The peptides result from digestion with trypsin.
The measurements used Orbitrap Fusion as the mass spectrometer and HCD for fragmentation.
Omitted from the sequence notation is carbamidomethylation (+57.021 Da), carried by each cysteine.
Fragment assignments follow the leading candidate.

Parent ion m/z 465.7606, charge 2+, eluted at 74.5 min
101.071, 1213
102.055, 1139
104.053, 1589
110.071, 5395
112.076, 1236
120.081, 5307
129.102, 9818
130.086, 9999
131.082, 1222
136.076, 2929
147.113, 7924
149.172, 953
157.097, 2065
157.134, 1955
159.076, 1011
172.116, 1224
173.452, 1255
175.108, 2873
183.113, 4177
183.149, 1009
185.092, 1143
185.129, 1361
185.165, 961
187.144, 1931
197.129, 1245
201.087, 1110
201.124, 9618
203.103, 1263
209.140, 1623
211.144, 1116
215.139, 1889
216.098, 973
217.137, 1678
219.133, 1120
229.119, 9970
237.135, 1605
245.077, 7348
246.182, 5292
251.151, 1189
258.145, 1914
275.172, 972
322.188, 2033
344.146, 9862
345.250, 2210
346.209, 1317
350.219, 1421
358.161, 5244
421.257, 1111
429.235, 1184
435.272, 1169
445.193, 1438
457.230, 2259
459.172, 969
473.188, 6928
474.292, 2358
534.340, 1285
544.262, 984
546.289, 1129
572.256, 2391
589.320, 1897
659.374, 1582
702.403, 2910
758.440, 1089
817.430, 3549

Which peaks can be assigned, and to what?
y1 (147.11) | y2 (246.18) | y3 (345.25) | y4 (474.29) | y5 (589.32) | y6 (702.40) | y7 (817.43) | b2 (229.12) | b4 (457.23) | y1-H2O (129.10) | y1-NH3 (130.09) | a2 (201.12) | a4 (429.24) | int DLD (344.15) | int LDE (358.16) | int DLDE (473.19) | immonium E (102.06)

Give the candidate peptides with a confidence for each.
IDLDEVVK
Chance of being right: 99%
Not ruled out: none in contention

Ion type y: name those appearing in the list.
y1, y2, y3, y4, y5, y6 and y7.